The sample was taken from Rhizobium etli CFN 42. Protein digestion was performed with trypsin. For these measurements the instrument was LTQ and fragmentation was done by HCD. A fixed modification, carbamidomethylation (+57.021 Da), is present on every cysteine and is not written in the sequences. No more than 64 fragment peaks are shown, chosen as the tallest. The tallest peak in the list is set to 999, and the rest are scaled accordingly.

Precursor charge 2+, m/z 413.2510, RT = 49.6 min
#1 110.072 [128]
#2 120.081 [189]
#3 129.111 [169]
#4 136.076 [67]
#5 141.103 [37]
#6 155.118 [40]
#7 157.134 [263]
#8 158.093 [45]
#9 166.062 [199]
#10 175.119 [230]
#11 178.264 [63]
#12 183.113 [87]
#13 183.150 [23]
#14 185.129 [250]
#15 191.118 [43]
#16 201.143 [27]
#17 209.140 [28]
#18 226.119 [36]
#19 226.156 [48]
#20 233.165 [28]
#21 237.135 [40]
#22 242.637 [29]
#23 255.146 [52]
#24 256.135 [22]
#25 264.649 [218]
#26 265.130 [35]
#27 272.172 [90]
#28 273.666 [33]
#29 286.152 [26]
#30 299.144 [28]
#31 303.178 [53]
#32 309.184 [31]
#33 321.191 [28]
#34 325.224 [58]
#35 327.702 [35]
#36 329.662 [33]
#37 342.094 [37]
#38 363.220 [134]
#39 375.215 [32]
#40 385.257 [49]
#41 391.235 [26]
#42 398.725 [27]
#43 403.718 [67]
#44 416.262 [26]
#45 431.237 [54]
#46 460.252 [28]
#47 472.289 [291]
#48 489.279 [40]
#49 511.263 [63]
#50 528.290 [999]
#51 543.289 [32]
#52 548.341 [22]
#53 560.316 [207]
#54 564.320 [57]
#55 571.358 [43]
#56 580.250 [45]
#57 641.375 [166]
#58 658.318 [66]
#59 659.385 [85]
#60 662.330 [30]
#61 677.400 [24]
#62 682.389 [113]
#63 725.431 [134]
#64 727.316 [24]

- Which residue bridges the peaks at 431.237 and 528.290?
  They sit 97.053 apart, and that matches proline (P) (residue mass 97.053).

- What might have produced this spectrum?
    ALIPQQR - 95%

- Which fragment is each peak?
  y4 at 528.290 | a2 at 157.134 | b2 at 185.129 | y1 at 175.119 | y4++ at 264.649 | y5 at 641.375 | y4-NH3 at 511.263 | y3 at 431.237 | y2 at 303.178 | y1-NH3 at 158.093 | PQ internal at 226.119 | y5++ at 321.191 | y2-NH3 at 286.152 | y4-NH3++ at 256.135